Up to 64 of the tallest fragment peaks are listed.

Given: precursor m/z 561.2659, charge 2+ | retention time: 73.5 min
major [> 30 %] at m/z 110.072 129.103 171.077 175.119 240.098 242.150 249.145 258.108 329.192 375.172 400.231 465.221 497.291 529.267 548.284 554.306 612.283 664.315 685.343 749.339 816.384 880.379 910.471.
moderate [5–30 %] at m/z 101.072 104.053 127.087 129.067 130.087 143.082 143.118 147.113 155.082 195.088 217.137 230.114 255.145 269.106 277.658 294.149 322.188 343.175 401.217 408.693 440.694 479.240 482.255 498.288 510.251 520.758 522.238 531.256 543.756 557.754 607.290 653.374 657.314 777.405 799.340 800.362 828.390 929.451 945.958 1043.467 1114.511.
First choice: GAIMHFGNM[Oxidation]K [99%]
Modifications: oxidation on M9 | Formula: C48H76N14O13S2 | Share of listed intensity explained: 49% | Specificity: one end was not made by the enzyme
Peak labels:
| m/z | ion |
|---|---|
| 147.113 | y1 |
| 294.149 | y2 |
| 465.221 | y4 |
| 612.283 | y5 |
| 749.339 | y6 |
| 375.172 | y6 2+ |
| 880.379 | y7 |
| 440.694 | y7 2+ |
| 129.067 | b2 |
| 242.150 | b3 |
| 510.251 | b5 |
| 657.314 | b6 |
| 828.390 | b8 |
| 129.103 | y1-H2O |
| 130.087 | y1-NH3 |
| 401.217 | y4-CH4SO |
| 548.284 | y5-CH4SO |
| 685.343 | y6-CH4SO |
| 343.175 | y6-CH4SO 2+ |
| 816.384 | y7-CH4SO |
| 408.693 | y7-CH4SO 2+ |
| 101.072 | a2 |
| 482.255 | a5 |
| 529.267 | p-CH4SO 2+ |
| 104.053 | immonium M |
| 110.072 | immonium H |

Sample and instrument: Organism of origin: Homo sapiens. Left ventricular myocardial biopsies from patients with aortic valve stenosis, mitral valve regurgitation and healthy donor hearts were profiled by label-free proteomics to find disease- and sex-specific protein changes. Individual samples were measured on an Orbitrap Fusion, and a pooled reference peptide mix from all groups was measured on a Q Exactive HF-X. Experimental condition: run type: pooled QC; method: Q Exactive HF-X, label-free data-dependent acquisition, unfractionated. Digestion was done with trypsin. The data were collected using HCD fragmentation.